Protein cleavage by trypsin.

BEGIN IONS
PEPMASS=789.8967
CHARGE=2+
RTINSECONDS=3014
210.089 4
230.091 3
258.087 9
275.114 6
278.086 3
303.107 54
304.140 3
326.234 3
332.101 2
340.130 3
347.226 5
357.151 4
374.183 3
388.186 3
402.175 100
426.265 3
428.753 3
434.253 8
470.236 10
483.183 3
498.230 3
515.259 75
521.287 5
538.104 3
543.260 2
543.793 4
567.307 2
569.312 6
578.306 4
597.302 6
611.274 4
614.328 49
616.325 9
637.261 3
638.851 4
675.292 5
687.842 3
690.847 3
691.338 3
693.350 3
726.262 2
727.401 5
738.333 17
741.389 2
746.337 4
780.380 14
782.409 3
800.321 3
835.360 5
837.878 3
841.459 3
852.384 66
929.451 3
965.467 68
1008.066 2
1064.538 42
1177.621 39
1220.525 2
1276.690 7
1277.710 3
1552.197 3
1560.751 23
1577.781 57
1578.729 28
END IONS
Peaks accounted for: 347.226 [y3], 434.253 [y4], 521.287 [y5], 578.306 [y6], 738.333 [y7], 852.384 [y8], 965.467 [y9], 1064.538 [y10], 1177.621 [y11], 1276.690 [y12], 638.851 [y12^2], 303.107 [b2], 402.175 [b3], 515.259 [b4], 614.328 [b5], 727.401 [b6], 841.459 [b7], 835.360 [y8-NH3], 498.230 [b4-NH3], 597.302 [b5-NH3], 275.114 [a2], 374.183 [a3], 332.101 [internal-NC[Carbamidomethyl]G], 426.265 [internal-NVLV]
Best hit: [Carbamidomethyl]-MNVLVINC[Carbamidomethyl]GSSSLK
Probability: 0.70
Competing matches: anything else (confidence 0.30)
Precursor neutral mass: 1577.779 Da